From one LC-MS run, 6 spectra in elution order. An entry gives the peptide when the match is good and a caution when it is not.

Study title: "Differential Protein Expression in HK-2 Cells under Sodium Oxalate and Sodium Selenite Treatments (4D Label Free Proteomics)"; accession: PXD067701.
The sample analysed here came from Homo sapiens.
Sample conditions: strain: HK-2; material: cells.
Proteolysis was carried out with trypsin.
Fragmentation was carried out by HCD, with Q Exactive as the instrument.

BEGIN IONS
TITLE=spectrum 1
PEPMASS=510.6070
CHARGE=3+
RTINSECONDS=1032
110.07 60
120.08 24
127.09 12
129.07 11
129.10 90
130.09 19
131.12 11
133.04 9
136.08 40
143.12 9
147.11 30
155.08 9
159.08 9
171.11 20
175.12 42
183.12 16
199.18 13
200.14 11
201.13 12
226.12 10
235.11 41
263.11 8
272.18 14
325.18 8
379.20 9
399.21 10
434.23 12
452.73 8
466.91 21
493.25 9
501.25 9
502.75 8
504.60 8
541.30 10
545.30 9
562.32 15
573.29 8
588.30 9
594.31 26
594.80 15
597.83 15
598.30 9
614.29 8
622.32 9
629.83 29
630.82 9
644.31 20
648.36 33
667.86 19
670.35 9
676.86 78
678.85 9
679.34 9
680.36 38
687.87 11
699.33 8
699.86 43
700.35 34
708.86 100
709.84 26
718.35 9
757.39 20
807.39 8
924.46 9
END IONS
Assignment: IGTANRPM(ox)GAGEALR
Confidence in the match: 0.75
Marked peaks: 175.12 is y1, 545.30 is y5, 594.31 is y11++, 629.83 is y12++, 680.36 is y13++, 708.86 is y14++, 171.11 is b2, 493.25 is b10++, 597.83 is y12-CH4SO++, 648.36 is y13-CH4SO++, 676.86 is y14-CH4SO++, 699.86 is y14-H2O++, 700.35 is y14-NH3++, 143.12 is a2, 504.60 is parent-H2O+++

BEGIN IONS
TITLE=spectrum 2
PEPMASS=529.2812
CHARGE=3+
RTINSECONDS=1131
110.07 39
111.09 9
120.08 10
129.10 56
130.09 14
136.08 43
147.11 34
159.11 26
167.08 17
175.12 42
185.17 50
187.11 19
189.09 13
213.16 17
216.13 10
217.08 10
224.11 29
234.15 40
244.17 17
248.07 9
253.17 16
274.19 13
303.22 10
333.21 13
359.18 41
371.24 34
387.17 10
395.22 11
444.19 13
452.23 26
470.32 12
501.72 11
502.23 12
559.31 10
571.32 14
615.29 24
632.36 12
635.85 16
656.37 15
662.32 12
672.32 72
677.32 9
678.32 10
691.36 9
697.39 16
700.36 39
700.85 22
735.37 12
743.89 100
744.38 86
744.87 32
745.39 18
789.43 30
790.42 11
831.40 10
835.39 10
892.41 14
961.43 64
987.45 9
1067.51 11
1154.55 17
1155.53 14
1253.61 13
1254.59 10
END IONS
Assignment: VSEELDRTPPEVSK
Confidence in the match: 0.99
Marked peaks: 147.11 is y1, 234.15 is y2, 333.21 is y3, 559.31 is y5, 656.37 is y6, 571.32 is y10++, 635.85 is y11++, 700.36 is y12++, 743.89 is y13++, 187.11 is b2, 1253.61 is b11, 129.10 is y1-H2O, 130.09 is y1-NH3, 216.13 is y2-H2O, 691.36 is y12-H2O++, 735.37 is y13-NH3++, 159.11 is a2

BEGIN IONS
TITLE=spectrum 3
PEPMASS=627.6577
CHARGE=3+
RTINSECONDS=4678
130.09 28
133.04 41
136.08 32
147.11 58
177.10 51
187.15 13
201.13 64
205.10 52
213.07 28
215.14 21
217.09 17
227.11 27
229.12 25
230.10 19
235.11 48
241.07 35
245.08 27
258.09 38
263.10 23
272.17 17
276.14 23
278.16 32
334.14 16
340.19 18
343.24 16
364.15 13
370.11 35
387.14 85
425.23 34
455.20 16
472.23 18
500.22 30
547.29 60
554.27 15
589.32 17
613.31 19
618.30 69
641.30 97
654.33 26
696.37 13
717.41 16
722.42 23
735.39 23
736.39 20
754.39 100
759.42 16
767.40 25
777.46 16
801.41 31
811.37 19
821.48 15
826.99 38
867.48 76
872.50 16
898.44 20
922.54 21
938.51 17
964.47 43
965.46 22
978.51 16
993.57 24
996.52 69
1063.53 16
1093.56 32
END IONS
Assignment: GFAATLEQVYFGTSHPR
Confidence in the match: 0.90
Marked peaks: 272.17 is y2, 654.33 is y6, 801.41 is y7, 964.47 is y8, 205.10 is b2, 276.14 is b3, 177.10 is a2, 136.08 is imm(Y)

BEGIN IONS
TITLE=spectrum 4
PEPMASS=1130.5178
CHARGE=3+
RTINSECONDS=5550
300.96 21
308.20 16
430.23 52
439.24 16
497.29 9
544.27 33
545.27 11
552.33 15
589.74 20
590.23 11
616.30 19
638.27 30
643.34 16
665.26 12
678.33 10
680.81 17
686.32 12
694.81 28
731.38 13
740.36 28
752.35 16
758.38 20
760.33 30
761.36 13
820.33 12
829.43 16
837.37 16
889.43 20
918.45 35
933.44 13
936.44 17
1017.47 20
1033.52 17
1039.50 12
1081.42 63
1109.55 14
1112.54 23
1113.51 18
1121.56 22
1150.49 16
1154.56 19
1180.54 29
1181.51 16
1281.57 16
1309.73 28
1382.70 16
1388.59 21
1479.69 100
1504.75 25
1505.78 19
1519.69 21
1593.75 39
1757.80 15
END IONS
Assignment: DEATC(cam)KDTC(cam)PPLMLYNPTTYQMDVNPEGK as its M+1 isotope
Confidence in the match: 0.90
Marked peaks: 430.23 is y4, 544.27 is y5, 643.34 is y6, 758.38 is y7, 889.43 is y8, 1017.47 is y9, 1180.54 is y10, 1281.57 is y11, 1479.69 is y13, 740.36 is y13++, 1593.75 is y14, 1154.56 is y20++, 820.33 is b7, 589.74 is b10++, 638.27 is b11++, 1388.59 is b12, 694.81 is b12++, 760.33 is b13++, 1519.69 is b26-H2O++, 552.33 is internal-PPLML

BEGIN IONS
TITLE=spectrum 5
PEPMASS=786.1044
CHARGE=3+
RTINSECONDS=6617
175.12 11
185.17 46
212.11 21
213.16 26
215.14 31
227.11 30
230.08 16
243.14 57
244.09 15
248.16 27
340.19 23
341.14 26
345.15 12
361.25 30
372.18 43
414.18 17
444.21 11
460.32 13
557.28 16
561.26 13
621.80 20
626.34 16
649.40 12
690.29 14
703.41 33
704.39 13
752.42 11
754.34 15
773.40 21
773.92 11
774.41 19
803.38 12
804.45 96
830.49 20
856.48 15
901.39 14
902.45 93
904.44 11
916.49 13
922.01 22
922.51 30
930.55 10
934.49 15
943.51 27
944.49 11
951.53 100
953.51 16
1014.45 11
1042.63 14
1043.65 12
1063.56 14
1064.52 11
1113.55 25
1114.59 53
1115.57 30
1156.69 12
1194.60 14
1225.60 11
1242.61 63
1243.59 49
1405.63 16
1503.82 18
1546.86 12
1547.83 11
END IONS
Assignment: no reliable match

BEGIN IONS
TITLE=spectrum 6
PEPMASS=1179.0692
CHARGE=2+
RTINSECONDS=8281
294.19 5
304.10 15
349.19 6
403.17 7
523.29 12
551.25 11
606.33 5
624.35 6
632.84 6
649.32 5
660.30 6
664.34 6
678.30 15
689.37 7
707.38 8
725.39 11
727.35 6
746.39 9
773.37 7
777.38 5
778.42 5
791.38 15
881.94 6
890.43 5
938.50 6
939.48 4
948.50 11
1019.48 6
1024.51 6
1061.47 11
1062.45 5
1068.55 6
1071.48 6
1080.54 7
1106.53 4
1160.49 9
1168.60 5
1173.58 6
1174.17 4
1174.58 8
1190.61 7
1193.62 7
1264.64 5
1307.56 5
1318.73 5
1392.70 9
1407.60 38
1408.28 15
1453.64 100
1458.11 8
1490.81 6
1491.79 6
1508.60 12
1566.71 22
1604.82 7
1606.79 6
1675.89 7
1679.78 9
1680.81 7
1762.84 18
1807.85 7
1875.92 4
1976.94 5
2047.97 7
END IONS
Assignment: DGMVFGALLPC(cam)EEC(cam)SGQLVFK
Confidence in the match: 0.90
Marked peaks: 294.19 is y2, 938.50 is y8, 1453.64 is y12, 1566.71 is y13, 1679.78 is y14, 1807.85 is y16, 304.10 is b3, 403.17 is b4, 678.30 is b7, 791.38 is b8, 660.30 is b7-H2O, 773.37 is b8-H2O